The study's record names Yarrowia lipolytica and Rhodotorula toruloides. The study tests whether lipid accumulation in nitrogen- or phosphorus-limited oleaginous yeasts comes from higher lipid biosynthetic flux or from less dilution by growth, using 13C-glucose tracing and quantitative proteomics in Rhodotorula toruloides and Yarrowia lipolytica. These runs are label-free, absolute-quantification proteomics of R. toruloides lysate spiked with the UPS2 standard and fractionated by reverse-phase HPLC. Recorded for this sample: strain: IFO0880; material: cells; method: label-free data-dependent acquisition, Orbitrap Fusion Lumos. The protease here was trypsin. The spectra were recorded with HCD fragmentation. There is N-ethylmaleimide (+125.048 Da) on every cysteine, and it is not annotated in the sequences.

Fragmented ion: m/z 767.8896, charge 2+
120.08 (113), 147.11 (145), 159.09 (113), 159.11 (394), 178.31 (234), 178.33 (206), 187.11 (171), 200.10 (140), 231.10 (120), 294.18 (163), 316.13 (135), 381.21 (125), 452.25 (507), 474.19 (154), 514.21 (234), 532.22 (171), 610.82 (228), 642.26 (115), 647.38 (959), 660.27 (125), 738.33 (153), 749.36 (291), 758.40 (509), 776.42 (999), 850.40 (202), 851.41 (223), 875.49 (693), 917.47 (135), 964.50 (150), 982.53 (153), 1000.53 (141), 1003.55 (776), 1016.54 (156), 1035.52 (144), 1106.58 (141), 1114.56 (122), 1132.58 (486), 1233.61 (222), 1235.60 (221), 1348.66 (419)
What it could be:
1. SVDTEQVEPYIVR - near certain, 99%
Modifications: none; Theoretical neutral mass: 1533.7675 Da; Precursor mass error: -1.8 ppm; Bond coverage: 6 of 12; Source protein: Proteophosphoglycan ppg4 (AAT19DRAFT_16727, A0A2T0A478); Precursor neutral mass: 1533.765 Da
Identified fragments: 776.42 = y6, 647.38 = y5, 1003.55 = y8, 875.49 = y7, 1132.58 = y9, 1348.66 = y11, 159.11 = a2, 514.21 = b5-H2O, 187.11 = b2, 532.22 = b5, 660.27 = b6, 231.10 = int(TE), 642.26 = b6-H2O